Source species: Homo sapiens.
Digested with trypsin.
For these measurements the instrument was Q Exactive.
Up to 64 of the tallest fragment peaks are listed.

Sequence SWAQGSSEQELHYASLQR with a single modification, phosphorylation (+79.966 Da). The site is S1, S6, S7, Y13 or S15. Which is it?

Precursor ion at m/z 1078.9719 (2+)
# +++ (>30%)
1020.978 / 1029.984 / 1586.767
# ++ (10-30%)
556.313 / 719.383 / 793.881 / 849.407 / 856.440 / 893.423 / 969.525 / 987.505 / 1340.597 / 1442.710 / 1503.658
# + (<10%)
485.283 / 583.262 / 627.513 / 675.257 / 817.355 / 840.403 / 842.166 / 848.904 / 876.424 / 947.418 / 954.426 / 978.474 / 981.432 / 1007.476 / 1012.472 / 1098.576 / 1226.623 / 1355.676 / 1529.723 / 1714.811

Position of the modification: S15. Written out: SWAQGSSEQELHYAS[Phospho]LQR. Evidence: y4 at 583.262 and b13 at 1503.658. Fits S15. Does not fit Y13. Evidence: y4 at 583.262, b12 at 1340.597 and b13 at 1503.658. Fits S15. Does not fit S7. Checked against y4 at 583.262, b12 at 1340.597 and b13 at 1503.658: S15 fits, no fit for S6.

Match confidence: high
Peaks accounted for: y4-H3PO4 485.283, y4 583.262, y6-H3PO4 719.383, y14-H3PO4^2 793.881, y7-H3PO4 856.440, y7 954.426, y8-H3PO4 969.525, parent-H3PO4^2 1029.984, y9-H3PO4 1098.576, y10-H3PO4 1226.623, b12 1340.597, y11-H3PO4 1355.676, y12-H3PO4 1442.710, b13 1503.658, y14-H3PO4 1586.767, y15-H3PO4 1714.811